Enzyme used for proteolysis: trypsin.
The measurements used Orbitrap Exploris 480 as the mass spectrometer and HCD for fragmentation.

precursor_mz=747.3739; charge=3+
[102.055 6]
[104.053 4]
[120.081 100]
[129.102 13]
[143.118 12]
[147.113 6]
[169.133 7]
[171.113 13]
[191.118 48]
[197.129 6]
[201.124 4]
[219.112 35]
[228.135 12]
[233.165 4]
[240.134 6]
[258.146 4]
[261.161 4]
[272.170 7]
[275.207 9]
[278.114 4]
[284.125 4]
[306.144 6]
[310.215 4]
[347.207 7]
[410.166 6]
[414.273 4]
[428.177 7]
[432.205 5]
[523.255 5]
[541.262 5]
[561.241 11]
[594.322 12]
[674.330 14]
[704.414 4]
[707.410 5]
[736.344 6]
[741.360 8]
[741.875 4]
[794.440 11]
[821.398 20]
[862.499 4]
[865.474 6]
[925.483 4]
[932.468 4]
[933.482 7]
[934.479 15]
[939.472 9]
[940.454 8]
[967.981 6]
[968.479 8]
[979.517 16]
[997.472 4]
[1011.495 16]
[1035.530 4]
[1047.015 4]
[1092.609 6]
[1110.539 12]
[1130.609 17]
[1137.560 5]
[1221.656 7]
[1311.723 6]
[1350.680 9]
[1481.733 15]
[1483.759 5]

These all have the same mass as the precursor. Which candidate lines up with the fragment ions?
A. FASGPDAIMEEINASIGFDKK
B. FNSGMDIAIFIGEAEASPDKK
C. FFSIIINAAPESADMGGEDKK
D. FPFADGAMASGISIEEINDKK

(A)
The number of matched b and y ions is 18 for A, 3 for B, 3 for C and 3 for D.

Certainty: very likely
Peak annotations:
mz,ion
102.055,E immonium
104.053,M immonium
120.081,F immonium
129.102,y1-H2O
147.113,y1
191.118,a2
201.124,internal SI
219.112,b2
240.134,internal SIG-H2O
258.146,internal SIG
275.207,y2
284.125,internal PDA
306.144,b3
594.322,y5
707.410,y6
741.360,y13++
794.440,y7
865.474,y8
939.472,y17++
967.981,y18++
968.479,y18++ iso1
979.517,y9
1011.495,y19++
1047.015,y20++
1092.609,y10
1221.656,y11
1350.680,y12
1481.733,y13
Likely interfering peptide: VAGFPQEHMLPVLFIEC[Carbamidomethyl]PR, charge 3, m/z 747.38; its peaks: b2 171.113, b3 228.135, y2 272.170, y3 432.205, y4 561.241, y5 674.330, y6 821.398, y7 934.479, b10 1110.539, y9 1130.609